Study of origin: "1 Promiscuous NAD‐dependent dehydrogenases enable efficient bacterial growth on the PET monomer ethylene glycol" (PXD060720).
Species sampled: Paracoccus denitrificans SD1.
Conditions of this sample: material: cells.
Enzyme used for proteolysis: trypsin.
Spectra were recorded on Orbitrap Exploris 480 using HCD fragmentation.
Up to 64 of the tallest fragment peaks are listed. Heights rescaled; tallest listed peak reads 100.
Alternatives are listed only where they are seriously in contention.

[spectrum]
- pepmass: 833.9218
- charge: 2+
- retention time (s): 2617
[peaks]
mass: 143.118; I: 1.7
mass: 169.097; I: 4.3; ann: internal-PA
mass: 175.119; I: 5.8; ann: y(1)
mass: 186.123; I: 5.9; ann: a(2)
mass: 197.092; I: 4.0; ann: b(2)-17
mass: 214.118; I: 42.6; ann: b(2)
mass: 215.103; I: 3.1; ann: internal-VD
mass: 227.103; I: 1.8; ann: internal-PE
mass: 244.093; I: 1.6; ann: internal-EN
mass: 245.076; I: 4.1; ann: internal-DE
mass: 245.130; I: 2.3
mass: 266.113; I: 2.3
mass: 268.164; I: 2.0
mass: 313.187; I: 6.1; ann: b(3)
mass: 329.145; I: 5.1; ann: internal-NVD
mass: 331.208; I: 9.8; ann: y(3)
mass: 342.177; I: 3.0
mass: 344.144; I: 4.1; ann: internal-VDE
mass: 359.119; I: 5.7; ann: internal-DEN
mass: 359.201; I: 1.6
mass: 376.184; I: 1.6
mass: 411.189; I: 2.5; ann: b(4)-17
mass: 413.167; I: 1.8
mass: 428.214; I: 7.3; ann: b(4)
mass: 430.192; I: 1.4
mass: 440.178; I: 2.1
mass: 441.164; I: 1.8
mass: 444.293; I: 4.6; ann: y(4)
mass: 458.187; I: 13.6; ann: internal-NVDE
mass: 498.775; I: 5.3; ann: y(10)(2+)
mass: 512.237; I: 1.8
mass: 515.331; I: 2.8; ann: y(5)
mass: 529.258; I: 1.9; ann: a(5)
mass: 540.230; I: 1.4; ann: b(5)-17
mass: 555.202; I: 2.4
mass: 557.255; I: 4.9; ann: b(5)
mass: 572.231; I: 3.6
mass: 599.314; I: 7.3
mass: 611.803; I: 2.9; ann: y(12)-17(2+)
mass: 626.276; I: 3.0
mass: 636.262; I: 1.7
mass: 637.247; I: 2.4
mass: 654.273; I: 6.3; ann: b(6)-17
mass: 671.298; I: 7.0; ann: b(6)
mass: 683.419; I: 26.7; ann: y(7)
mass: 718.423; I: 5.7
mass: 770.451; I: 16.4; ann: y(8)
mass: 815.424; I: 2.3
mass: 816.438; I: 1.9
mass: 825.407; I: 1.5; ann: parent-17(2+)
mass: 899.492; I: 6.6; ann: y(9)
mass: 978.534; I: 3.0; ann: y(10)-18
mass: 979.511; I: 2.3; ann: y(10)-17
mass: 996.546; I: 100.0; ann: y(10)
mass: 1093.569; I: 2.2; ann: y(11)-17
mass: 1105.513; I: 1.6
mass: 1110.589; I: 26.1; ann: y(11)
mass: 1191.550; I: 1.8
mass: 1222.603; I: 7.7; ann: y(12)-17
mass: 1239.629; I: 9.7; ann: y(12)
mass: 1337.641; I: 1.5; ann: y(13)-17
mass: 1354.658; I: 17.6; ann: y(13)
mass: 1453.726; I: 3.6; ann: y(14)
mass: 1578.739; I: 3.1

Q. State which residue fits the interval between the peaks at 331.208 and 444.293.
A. The spacing of 113.085 matches leucine or isoleucine (L/I), whose residue mass is 113.084.

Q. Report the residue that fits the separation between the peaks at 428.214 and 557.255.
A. The two peaks differ by 129.041; this matches glutamate (E), residue mass 129.043.

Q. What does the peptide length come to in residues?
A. Residue count: 16.

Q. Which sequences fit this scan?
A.
- VNVDENPESPAALGVR (prob. 0.99)

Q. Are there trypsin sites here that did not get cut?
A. Count: 0.